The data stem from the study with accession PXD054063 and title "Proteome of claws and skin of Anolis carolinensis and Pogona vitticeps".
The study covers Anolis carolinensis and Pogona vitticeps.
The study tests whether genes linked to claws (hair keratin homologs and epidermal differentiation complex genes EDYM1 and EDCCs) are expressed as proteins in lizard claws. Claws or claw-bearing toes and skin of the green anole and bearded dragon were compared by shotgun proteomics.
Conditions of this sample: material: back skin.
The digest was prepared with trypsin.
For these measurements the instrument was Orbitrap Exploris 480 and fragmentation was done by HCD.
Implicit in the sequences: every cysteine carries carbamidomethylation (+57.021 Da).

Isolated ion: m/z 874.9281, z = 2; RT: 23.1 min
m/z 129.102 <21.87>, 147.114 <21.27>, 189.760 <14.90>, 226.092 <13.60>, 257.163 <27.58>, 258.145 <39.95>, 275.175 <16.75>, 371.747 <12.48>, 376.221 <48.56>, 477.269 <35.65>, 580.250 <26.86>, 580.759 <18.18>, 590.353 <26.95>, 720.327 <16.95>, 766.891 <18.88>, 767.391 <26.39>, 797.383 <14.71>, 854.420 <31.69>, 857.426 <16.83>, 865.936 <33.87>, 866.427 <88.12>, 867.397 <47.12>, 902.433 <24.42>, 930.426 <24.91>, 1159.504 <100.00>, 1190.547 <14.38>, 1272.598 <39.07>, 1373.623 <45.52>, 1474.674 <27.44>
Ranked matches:
- SEENQRSVNDLTTQK: confident, 99%
Modifications: none | Elemental formula: C69H117N23O30 | Calculated monoisotopic mass: 1747.8337 Da | Mass error: +4.6 ppm | Intensity explained: 74% | Bond coverage: 7 of 14 | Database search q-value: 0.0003 | Measured neutral mass: 1747.842 Da | Order not fixed by the main ion series: S1-E2, E3-V8, N9-D10
Fragment annotation:
m/z 129.102: y1-H2O
m/z 147.114: y1
m/z 257.163: y2-H2O
m/z 258.145: y2-NH3
m/z 275.175: y2
m/z 376.221: y3
m/z 477.269: y4
m/z 580.250: b10++
m/z 590.353: y5
m/z 766.891: y13++
m/z 767.391: y13++ M+1
m/z 866.427: prec-NH3++
m/z 902.433: a8
m/z 930.426: b8
m/z 1159.504: b10
m/z 1272.598: b11
m/z 1373.623: b12
m/z 1474.674: b13